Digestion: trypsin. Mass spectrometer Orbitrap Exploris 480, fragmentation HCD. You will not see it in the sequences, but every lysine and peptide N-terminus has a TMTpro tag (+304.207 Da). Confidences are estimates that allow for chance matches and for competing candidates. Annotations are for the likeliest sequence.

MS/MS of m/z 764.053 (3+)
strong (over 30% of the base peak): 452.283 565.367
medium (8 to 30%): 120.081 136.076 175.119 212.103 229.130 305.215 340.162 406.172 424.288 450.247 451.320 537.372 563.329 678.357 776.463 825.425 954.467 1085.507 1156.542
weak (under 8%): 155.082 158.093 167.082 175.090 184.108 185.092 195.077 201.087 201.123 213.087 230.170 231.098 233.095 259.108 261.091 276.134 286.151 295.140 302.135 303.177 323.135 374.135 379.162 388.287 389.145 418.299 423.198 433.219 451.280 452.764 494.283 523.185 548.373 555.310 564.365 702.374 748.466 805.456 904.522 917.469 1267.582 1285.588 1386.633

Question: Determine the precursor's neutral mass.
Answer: The expression (m/z − 1.00728) × 3 evaluates to 2289.137 Da.

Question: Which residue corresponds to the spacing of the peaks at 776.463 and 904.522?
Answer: The peaks are 128.059 apart, matching glutamine (Q) with residue mass 128.059.

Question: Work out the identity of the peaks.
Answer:
565.367 b2
452.283 b1
563.329 y4
212.103 int(PN)
120.081 immonium F
175.119 y1
776.463 b4
825.425 y6
954.467 y7
340.162 int(PNQ)
1156.542 y9
305.215 whole tag
424.288 a1
537.372 a2
1085.507 y8
678.357 y5
450.247 y3
1285.588 y10
286.151 y2-NH3
303.177 y2
433.219 y3-NH3
231.098 int(TE)
184.108 int(PN-CO)
1386.633 y11
261.091 int(ME)
302.135 int(TEA)
904.522 b5
158.093 y1-NH3
233.095 int(ME-CO)
213.087 int(TE-H2O)
276.134 int(FQ)
748.466 a4
1267.582 y10-H2O
201.087 int(EA)
523.185 int(MEFD)

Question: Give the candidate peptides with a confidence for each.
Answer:
1. FIPNQTEAMEFDIFQR, probability 99%

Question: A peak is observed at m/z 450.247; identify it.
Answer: What appears at m/z 450.247 is y3, namely the last 3 residues (FQR), charge 1+.

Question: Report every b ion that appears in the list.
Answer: b1, b2, b4 and b5.

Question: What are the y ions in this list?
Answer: y1, y2, y3, y4, y5, y6, y7, y8, y9, y10 and y11.